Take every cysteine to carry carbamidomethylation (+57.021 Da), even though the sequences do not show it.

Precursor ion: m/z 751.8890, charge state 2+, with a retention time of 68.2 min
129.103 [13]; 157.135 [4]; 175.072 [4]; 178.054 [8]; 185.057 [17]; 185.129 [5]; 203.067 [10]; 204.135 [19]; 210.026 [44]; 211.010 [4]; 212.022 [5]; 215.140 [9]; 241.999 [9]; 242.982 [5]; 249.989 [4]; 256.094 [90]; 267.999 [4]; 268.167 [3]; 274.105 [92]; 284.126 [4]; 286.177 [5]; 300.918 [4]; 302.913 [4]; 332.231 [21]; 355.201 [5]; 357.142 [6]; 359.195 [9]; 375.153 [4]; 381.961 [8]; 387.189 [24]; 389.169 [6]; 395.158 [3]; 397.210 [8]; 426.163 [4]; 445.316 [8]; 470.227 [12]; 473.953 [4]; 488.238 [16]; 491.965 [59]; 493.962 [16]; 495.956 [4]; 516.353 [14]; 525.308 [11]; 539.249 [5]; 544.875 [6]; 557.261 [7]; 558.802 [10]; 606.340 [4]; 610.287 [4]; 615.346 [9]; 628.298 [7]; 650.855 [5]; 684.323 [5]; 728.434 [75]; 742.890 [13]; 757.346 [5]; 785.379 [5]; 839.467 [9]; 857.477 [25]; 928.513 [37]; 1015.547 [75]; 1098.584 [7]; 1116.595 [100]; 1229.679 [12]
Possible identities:
1. DSALTSAEPDALKGK (99%)
Mods: none
Molecular formula: C63H107N17O25
Calculated mass: 1501.7624 Da
Mass error: +0.7 ppm
Matched intensity: 77%
Bonds covered: 11 of 14
Peak assignments:
129.103 [13] y1-18; 157.135 [4] int AL-28; 175.072 [4] a2; 178.054 [8] ?; 185.057 [17] b2-18; 185.129 [5] int AL; 203.067 [10] b2; 204.135 [19] y2; 210.026 [44] ?; 211.010 [4] ?; 212.022 [5] ?; 215.140 [9] int LT; 241.999 [9] ?; 242.982 [5] ?; 249.989 [4] ?; 256.094 [90] b3-18; 267.999 [4] ?; 268.167 [3] int ALT-18; 274.105 [92] b3; 284.126 [4] int PDA; 286.177 [5] int ALT; 300.918 [4] ?; 302.913 [4] ?; 332.231 [21] y3; 355.201 [5] ?; 357.142 [6] ?; 359.195 [9] a4; 375.153 [4] ?; 381.961 [8] ?; 387.189 [24] b4; 389.169 [6] int TSAE; 395.158 [3] ?; 397.210 [8] int PDAL; 426.163 [4] ?; 445.316 [8] y4; 470.227 [12] b5-18; 473.953 [4] ?; 488.238 [16] b5; 491.965 [59] ?; 493.962 [16] ?; 495.956 [4] ?; 516.353 [14] y5; 525.308 [11] int PDALK; 539.249 [5] ?; 544.875 [6] ?; 557.261 [7] b6-18; 558.802 [10] y11^2; 606.340 [4] y12-18^2; 610.287 [4] ?; 615.346 [9] y12^2; 628.298 [7] b7-18; 650.855 [5] ?; 684.323 [5] ?; 728.434 [75] y7; 742.890 [13] p-18^2; 757.346 [5] b8-18; 785.379 [5] ?; 839.467 [9] y8-18; 857.477 [25] y8; 928.513 [37] y9; 1015.547 [75] y10; 1098.584 [7] y11-18; 1116.595 [100] y11; 1229.679 [12] y12

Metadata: Protein digestion was performed with trypsin. Instrument: Q Exactive.